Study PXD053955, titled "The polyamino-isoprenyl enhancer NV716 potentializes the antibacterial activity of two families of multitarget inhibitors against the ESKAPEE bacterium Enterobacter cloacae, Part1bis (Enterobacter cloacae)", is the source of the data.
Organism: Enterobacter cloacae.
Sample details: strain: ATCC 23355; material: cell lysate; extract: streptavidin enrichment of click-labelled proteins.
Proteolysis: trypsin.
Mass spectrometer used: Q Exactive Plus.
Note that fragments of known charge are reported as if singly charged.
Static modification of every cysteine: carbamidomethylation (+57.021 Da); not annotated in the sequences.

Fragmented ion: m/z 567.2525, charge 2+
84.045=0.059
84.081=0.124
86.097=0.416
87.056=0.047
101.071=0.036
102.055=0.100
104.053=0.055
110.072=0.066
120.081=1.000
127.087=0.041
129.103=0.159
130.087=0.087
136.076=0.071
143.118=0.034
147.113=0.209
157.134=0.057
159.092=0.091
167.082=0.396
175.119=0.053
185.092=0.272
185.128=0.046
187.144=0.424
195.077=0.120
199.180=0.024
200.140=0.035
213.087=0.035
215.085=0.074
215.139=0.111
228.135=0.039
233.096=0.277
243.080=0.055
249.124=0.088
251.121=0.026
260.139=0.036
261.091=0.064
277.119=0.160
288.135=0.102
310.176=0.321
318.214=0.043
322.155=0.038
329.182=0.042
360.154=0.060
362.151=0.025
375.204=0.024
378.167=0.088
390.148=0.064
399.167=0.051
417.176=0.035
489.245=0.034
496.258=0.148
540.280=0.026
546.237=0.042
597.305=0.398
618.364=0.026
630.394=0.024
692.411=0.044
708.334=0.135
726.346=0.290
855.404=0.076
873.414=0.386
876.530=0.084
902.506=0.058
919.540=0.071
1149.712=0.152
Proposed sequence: EMFETWYK, probability 0.99
Modifications: none; Chemical formula: C54H72N10O15S; Intensity explained: 61%; Source protein: L-threonine 3-dehydrogenase (tdh, A0A157GTI6); Position in protein: 290-297; Order not shown by the fragments: E1-M2
Identified fragments: 84.045 -> immonium E-H2O | 84.081 -> immonium K-NH3 | 102.055 -> a1 | 104.053 -> immonium M | 120.081 -> immonium F | 129.103 -> y1-H2O | 130.087 -> y1-NH3 | 136.076 -> immonium Y | 147.113 -> y1 | 159.092 -> immonium W | 233.096 -> a2 | 243.080 -> b2-H2O | 249.124 -> int FE-CO | 260.139 -> int TW-CO | 261.091 -> b2 | 277.119 -> int FE | 288.135 -> int TW | 310.176 -> y2 | 360.154 -> int FET-H2O | 378.167 -> int FET | 390.148 -> b3-H2O | 399.167 -> int ETW-H2O | 417.176 -> int ETW | 496.258 -> y3 | 597.305 -> y4 | 708.334 -> y5-H2O | 726.346 -> y5 | 855.404 -> y6-H2O | 873.414 -> y6